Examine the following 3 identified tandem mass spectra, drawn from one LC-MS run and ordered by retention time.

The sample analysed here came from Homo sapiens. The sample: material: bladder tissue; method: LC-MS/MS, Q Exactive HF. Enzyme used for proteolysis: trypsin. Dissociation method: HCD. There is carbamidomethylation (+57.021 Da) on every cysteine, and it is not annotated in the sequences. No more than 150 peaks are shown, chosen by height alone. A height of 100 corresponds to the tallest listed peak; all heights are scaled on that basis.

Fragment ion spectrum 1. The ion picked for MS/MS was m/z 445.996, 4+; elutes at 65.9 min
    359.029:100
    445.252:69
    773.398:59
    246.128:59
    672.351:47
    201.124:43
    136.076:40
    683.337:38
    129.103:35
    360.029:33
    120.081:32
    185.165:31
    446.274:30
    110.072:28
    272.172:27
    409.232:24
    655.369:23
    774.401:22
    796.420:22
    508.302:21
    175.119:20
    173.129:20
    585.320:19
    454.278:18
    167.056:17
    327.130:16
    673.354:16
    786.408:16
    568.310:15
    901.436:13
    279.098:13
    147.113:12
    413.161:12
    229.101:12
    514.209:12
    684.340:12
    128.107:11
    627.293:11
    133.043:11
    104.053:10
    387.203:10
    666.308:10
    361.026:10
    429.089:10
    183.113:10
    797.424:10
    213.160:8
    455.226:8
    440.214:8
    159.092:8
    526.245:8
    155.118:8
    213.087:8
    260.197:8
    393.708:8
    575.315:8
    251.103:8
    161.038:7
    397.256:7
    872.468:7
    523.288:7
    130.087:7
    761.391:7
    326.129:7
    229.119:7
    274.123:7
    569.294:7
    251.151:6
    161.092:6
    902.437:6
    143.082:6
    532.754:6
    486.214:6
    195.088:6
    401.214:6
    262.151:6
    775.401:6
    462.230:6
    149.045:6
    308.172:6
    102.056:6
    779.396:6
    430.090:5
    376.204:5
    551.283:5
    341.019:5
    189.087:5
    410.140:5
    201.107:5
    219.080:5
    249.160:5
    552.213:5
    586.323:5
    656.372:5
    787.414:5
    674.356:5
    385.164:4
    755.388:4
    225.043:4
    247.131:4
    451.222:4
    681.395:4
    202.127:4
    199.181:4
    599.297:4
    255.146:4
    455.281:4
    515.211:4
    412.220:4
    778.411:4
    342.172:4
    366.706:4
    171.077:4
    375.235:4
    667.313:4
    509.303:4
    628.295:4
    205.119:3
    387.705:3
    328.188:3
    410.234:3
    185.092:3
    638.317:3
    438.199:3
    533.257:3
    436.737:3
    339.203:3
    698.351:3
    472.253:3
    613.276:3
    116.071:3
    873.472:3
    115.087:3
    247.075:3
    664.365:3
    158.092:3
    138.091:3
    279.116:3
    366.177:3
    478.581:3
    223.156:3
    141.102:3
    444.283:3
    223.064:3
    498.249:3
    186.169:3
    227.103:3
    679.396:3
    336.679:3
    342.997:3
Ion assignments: y1 147.113, y2 260.197, y3 397.256, y4 454.278, y5 585.320, y6 672.351, y6++ 336.679, y7 773.398, y7++ 387.203, y8 872.468, y8++ 436.737, b2 229.119, b5 569.294, b6 683.337, b6++ 342.172, b7 796.420, b14++ 761.391, y1-H2O 129.103, y1-NH3 130.087, y7-H2O 755.388, b3-H2O 339.203, b5-H2O 551.283, b6-NH3 666.308, b7-H2O 778.411, b7-NH3 779.396, a2 201.124, int. GHI 308.172, int. MGH 326.129, int. PDN 327.130, int. SMGH 413.161, int. PDNL 440.214, int. KPDN 455.226, Imm-M 104.053, Imm-H 110.072, a2 isotope 202.127, y7++ isotope 387.705, y4 isotope 455.281, y5 isotope 586.323, b6-NH3 isotope 667.313, y6 isotope 673.354, y6 2nd isotope 674.356, b6 isotope 684.340, y7 isotope 774.401, y7 2nd isotope 775.401, b7 isotope 797.424, y8 isotope 873.472
Match: DLKPDNLLVTSMGHIK [0.99]
Mods: none; Theoretical neutral mass: 1779.9553 Da; Bonds covered: 12 of 15
Likely also present: CIYDMFVHPR (3+, m/z 446.54): y1 175.119, y2 272.172, b2 274.123, y3 409.232, y4 508.302, b4 552.213, y5 655.369, y6 786.408, y7 901.436

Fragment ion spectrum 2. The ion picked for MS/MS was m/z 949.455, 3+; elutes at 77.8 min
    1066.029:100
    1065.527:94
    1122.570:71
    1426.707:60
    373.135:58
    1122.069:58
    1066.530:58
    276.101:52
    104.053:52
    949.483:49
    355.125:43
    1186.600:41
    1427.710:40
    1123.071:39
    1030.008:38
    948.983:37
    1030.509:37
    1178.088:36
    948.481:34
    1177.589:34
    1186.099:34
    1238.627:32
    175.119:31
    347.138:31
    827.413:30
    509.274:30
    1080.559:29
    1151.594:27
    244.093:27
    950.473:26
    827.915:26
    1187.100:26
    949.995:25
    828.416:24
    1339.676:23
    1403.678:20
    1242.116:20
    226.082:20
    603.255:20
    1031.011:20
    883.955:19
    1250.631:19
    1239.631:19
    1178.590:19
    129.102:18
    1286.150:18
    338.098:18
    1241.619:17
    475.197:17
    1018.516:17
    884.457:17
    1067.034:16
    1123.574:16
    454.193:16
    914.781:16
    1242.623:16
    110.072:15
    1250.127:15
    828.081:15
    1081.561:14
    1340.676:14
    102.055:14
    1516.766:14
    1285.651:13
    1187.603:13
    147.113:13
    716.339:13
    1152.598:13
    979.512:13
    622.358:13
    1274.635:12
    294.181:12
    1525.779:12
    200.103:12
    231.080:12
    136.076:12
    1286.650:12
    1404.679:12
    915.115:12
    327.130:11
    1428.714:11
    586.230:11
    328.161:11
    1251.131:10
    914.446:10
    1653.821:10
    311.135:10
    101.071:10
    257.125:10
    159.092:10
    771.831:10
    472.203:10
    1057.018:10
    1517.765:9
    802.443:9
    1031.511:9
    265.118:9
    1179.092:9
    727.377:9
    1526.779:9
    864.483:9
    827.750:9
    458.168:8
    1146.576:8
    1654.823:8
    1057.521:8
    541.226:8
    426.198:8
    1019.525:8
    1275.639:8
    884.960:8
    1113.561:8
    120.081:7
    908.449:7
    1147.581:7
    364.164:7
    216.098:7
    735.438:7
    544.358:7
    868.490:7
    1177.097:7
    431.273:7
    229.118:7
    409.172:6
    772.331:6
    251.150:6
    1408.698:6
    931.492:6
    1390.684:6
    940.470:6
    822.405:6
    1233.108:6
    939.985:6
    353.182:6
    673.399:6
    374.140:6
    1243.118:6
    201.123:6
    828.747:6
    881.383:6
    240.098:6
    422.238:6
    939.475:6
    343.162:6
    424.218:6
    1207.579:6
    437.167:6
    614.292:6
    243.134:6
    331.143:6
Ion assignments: y1 175.119, y3 431.273, y4 544.358, y5 673.399, y6 802.443, y7 931.492, y8 1018.516, y9 1146.576, y10 1274.635, y11 1403.678, y12 1516.766, y13 1653.821, y13++ 827.413, y14++ 883.955, y16++ 1030.008, y17++ 1065.527, y18++ 1122.069, y19++ 1186.099, y20++ 1250.127, y21++ 1285.651, b3 276.101, b4 347.138, b5 475.197, b6 603.255, b7 716.339, b16++ 914.446, y15-H2O++ 939.475, y17-NH3++ 1057.018, y18-NH3++ 1113.561, y19-H2O++ 1177.097, y19-NH3++ 1177.589, y20-NH3++ 1241.619, b5-NH3 458.168, b6-NH3 586.230, int. AQ 200.103, int. QS 216.098, int. EI 243.134, int. IH 251.150, int. QQ 257.125, int. AQQ 328.161, int. MAQ 331.143, Imm-Q 101.071, Imm-E 102.055, Imm-M 104.053, Imm-H 110.072, Imm-Y 136.076, y13++ isotope 827.915, y13++ 2nd isotope 828.416, y14++ isotope 884.457, y14++ 2nd isotope 884.960, y15-H2O++ isotope 939.985, y8 isotope 1019.525, y16++ isotope 1030.509, y16++ 2nd isotope 1031.011, y16++ 3rd isotope 1031.511, y17-NH3++ isotope 1057.521, y17++ isotope 1066.029, y17++ 2nd isotope 1066.530, y17++ 3rd isotope 1067.034, y18++ isotope 1122.570, y18++ 2nd isotope 1123.071, y18++ 3rd isotope 1123.574, y9 isotope 1147.581, y19-NH3++ isotope 1178.088, y19-NH3++ 2nd isotope 1178.590, y19-NH3++ 3rd isotope 1179.092, y19++ isotope 1186.600, y19++ 2nd isotope 1187.100, y19++ 3rd isotope 1187.603, y20-NH3++ isotope 1242.116, y20-NH3++ 2nd isotope 1242.623, y20-NH3++ 3rd isotope 1243.118, y20++ isotope 1250.631, y20++ 2nd isotope 1251.131, y10 isotope 1275.639, y21++ isotope 1286.150, y21++ 2nd isotope 1286.650, y11 isotope 1404.679, y12 isotope 1517.765, y13 isotope 1654.823
Match: SGMAQQIAYEIHLEQQSEEELQKR as its M+1 isotope [0.90]
Mods: none; Theoretical neutral mass: 2844.3712 Da; Bonds covered: 19 of 23

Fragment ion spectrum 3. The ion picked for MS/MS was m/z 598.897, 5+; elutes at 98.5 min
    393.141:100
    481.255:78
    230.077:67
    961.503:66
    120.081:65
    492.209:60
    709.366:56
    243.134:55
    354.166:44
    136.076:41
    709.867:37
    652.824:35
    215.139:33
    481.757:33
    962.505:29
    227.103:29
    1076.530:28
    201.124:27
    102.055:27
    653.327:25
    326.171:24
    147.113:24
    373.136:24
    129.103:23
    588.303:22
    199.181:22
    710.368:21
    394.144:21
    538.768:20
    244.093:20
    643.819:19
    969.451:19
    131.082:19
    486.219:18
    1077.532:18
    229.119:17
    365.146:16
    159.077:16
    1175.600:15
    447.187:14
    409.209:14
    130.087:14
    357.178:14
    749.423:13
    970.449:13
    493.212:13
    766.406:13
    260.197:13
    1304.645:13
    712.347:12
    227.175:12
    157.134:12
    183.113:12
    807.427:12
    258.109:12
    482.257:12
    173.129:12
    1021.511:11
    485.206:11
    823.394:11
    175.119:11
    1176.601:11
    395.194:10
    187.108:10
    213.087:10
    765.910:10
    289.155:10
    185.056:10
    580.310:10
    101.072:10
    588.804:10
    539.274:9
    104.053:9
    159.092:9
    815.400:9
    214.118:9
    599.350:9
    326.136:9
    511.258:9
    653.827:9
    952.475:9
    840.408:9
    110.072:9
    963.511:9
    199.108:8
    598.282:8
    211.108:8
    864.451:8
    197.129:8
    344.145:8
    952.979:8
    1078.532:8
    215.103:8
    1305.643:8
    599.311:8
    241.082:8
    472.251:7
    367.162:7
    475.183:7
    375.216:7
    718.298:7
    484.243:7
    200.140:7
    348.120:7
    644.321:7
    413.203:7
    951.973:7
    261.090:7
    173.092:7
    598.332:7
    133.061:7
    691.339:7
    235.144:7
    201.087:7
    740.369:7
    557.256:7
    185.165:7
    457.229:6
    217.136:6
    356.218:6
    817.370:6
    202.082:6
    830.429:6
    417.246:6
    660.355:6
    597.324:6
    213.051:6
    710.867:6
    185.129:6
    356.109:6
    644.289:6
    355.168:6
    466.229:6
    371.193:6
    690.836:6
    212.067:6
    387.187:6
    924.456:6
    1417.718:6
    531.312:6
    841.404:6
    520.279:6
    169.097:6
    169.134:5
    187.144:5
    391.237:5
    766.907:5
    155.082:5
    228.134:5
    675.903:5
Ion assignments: y1 147.113, y2 260.197, y3 391.237, y4 520.279, y6 749.423, y6++ 375.216, y7 864.451, y8 961.503, y8++ 481.255, y9 1076.530, y9++ 538.768, y10 1175.600, y10++ 588.303, y11 1304.645, y11++ 652.824, y12 1417.718, y12++ 709.366, y13++ 765.910, y14++ 830.429, y16++ 951.973, b2 230.077, b3 393.141, b4 492.209, b6 718.298, b7 817.370, y1-H2O 129.103, y1-NH3 130.087, y8-H2O++ 472.251, y11-H2O++ 643.819, b2-H2O 212.067, b2-NH3 213.051, b4-NH3 475.183, a2 202.082, a3 365.146, int. SA-CO 131.082, int. AL-CO 157.134, int. SA 159.077, int. VS-H2O 169.097, int. VP-CO 169.134, int. AL 185.129, int. VS 187.108, int. VP 197.129, int. PE-CO 199.108, int. II-CO 199.181, int. EV-CO 201.124, int. EV-H2O 211.108, int. DP 213.087, int. VD 215.103, int. EI-CO 215.139, int. PE 227.103, int. II 227.175, int. EV 229.119, int. EI 243.134, int. DQ 244.093, int. QE 258.109, int. EM 261.090, int. EVD-H2O 326.136, int. VPE 326.171, int. EVD 344.145, int. EII 356.218, int. LDQ 357.178, int. QEI 371.193, int. DQE 373.136, int. EVSA 387.187, int. PEVS 413.203, int. IEVD 457.229, int. PEVSA 484.243, int. LDQE 486.219, int. PEVSAL 597.324, Imm-Q 101.072, Imm-E 102.055, Imm-M 104.053, Imm-Y 136.076, b3 isotope 394.144, y8++ isotope 481.757, y8++ 2nd isotope 482.257, b4 isotope 493.212, y9++ isotope 539.274, y10++ isotope 588.804, y11-H2O++ isotope 644.321, y11++ isotope 653.327, y11++ 2nd isotope 653.827, y12++ isotope 709.867, y12++ 2nd isotope 710.368, y12++ 3rd isotope 710.867, y13++ isotope 766.406, y13++ 2nd isotope 766.907, y16++ isotope 952.475, y16++ 2nd isotope 952.979, y8 isotope 962.505, y8 2nd isotope 963.511, y9 isotope 1077.532, y9 2nd isotope 1078.532, y10 isotope 1176.601, y11 isotope 1305.643
Match: DNYVPEVSALDQEIIEVDPDTKEMLK [0.99]
Mods: none; Theoretical neutral mass: 2989.4478 Da; Bonds covered: 19 of 25